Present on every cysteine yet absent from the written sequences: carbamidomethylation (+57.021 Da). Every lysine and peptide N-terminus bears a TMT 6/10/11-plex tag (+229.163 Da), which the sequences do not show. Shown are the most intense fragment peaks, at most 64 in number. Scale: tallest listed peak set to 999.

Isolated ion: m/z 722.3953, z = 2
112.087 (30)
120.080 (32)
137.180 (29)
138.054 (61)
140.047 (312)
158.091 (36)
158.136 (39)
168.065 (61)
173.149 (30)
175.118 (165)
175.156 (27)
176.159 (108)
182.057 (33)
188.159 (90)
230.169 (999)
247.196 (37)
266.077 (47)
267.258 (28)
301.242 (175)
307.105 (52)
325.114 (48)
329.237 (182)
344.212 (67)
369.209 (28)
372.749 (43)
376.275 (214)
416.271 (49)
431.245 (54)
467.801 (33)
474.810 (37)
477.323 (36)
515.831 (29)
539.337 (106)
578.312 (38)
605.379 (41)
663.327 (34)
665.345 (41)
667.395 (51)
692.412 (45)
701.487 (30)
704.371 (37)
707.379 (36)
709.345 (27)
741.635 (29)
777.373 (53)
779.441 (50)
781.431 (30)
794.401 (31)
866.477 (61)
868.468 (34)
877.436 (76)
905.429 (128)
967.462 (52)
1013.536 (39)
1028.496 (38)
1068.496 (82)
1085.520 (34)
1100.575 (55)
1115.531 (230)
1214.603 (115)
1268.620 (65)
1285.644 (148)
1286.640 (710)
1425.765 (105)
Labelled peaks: 120.080: imm F; 230.169: cleaved tag; 344.212: b1; 376.275: y1; 431.245: b2; 477.323: y2; 578.312: b3; 605.379: y4; 665.345: b4; 692.412: y5; 779.441: y6; 866.477: y7; 967.462: b8; 1013.536: y8; 1100.575: y9
Likeliest peptide: NSFSSSGATK, probability 99%
Precursor mass error: -0.7 ppm
Cleavages seen: 8 of 9
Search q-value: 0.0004
From protein: MRH domain-containing protein (NEMVEDRAFT_v1g238581, A7RIP3)
Protein positions: 267-276
Organism: Nematostella vectensis
Observed mass: 1442.776 Da

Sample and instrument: Sample: Nematostella vectensis. Sample conditions: material: decellularized mesoglea (extracellular matrix). Cleaved with trypsin. The experiment used Q Exactive as its mass spectrometer.